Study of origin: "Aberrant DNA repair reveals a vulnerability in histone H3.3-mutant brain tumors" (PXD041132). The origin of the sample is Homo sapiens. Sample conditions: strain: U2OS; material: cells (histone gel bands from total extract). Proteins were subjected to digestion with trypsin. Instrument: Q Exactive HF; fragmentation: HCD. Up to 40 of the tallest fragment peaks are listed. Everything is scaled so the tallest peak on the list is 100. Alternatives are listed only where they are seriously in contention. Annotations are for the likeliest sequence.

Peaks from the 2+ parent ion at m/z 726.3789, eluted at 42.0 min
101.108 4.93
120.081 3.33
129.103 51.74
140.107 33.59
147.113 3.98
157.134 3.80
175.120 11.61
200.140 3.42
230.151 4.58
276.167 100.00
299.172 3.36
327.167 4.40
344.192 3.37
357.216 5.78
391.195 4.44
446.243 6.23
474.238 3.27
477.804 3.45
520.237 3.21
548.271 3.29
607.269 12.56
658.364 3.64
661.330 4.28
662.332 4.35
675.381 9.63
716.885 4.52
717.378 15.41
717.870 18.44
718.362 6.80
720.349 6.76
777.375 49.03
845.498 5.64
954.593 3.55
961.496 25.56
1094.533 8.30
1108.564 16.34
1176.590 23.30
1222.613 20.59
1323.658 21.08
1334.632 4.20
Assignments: 101.11 = a1, 120.08 = F immonium, 175.12 = y1, 230.15 = b2, 276.17 = y2, 327.17 = b3-17, 344.19 = b3, 391.20 = y3, 446.24 = internal-NFK(prop), 474.24 = b4-17, 520.24 = y4, 607.27 = y5, 662.33 = y11^2, 675.38 = b5, 717.38 = p-18^2, 717.87 = p-17^2, 720.35 = y6, 777.38 = y7, 845.50 = b7, 961.50 = y8, 1108.56 = y9, 1176.59 = b10, 1222.61 = y10, 1323.66 = y11
Ranking:
#1 KTNFK(prop)GLSEDTR - 90%
Mods: propionylation on K5 | Chemical formula: C62H102N18O22 | Calculated monoisotopic mass: 1450.7416 Da | Error: +1.1 ppm | Bonds covered: 11 of 11 | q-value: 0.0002 | Protein: PHD finger protein 6 (PHF6, Q8IWS0) | Position in protein: 169-180 | Order not fixed by the main ion series: none